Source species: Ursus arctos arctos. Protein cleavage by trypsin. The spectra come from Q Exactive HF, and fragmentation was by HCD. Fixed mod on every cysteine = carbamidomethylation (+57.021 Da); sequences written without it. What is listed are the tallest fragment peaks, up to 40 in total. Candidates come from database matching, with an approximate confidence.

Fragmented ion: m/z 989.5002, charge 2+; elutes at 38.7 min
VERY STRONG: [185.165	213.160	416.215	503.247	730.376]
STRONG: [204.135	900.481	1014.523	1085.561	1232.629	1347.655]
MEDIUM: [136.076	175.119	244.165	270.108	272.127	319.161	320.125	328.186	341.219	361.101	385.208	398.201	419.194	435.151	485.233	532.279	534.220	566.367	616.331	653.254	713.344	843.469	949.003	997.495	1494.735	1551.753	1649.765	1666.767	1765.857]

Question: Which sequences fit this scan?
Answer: VLVDGFDFANGINISPDGK
Conf.: near certain, 99%
Could also be: -

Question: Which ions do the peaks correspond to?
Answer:
  185.165 a2
  204.135 y2
  213.160 b2
  270.108 internal PDG
  272.127 internal VDG
  319.161 y3
  320.125 internal DGF
  328.186 internal LVD
  341.219 internal INI
  385.208 internal LVDG
  398.201 y4-H2O
  416.215 y4
  419.194 internal VDGF
  435.151 internal DGFD
  485.233 y5-H2O
  503.247 y5
  616.331 y6
  713.344 y7-NH3
  730.376 y7
  900.481 y9
  997.495 y10-NH3
  1014.523 y10
  1085.561 y11
  1232.629 y12
  1347.655 y13
  1494.735 y14
  1551.753 y15
  1666.767 y16
  1765.857 y17

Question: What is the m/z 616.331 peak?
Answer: The ion at m/z 616.331 is y6, corresponding to the last 6 residues (ISPDGK), charge 1+.

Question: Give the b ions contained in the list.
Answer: b2.

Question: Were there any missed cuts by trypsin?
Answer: Missed cleavages: none.